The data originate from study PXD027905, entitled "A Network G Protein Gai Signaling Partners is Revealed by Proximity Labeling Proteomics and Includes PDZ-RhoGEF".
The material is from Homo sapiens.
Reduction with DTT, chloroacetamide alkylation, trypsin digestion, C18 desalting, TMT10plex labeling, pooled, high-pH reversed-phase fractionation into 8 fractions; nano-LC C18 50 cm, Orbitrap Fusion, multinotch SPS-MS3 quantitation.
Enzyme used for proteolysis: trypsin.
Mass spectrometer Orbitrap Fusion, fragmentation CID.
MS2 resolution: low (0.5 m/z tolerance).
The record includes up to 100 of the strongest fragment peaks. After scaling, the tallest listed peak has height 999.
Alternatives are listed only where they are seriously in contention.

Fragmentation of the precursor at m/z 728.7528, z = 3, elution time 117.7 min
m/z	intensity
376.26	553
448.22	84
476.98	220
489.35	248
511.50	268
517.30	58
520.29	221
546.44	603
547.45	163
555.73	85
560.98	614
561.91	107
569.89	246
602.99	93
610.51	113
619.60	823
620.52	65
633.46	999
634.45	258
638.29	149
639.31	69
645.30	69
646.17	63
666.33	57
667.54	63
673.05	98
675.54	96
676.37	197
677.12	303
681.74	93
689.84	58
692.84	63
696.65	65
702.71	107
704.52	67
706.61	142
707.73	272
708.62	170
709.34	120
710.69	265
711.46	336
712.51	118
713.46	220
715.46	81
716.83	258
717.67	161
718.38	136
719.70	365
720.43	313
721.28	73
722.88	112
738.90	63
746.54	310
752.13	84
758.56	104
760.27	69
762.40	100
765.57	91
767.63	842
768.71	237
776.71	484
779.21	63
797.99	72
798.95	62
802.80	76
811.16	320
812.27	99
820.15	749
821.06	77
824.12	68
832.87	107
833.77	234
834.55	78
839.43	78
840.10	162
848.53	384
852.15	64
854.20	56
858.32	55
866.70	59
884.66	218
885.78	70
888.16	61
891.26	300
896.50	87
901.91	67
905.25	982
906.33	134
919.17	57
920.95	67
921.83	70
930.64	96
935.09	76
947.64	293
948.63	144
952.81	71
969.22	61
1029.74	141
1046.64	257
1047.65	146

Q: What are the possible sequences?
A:
1) [+229.1629]-SSPHGSLGSVVNSLSGLK[+229.1629] (confident, 99%)

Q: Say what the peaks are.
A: 376.26 is y1, 489.35 is y2, 546.44 is y3, 633.46 is y4, 746.54 is y5, 947.64 is y7, 1046.64 is y8, 891.26 is y16^2, 638.29 is b4, 476.98 is b8^2, 520.29 is b9^2, 569.89 is b10^2, 619.60 is b11^2, 676.37 is b12^2, 719.70 is b13^2, 776.71 is b14^2, 820.15 is b15^2, 848.53 is b16^2, 905.25 is b17^2, 511.50 is b9-H2O^2, 560.98 is b10-H2O^2, 767.63 is b14-H2O^2, 811.16 is b15-H2O^2, 722.88 is p-H2O^3, 547.45 is y3+i, 634.45 is y4+i, 639.31 is b4+i, 948.63 is y7+i, 1047.65 is y8+i

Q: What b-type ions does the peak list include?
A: b4, b8, b9, b10, b11, b12, b13, b14, b15, b16 and b17.

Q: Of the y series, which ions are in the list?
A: y1, y2, y3, y4, y5, y7, y8 and y16.

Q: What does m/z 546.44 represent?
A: The ion y3 gives the peak at m/z 546.44; it corresponds to the last 3 residues (GLK), charge 1+.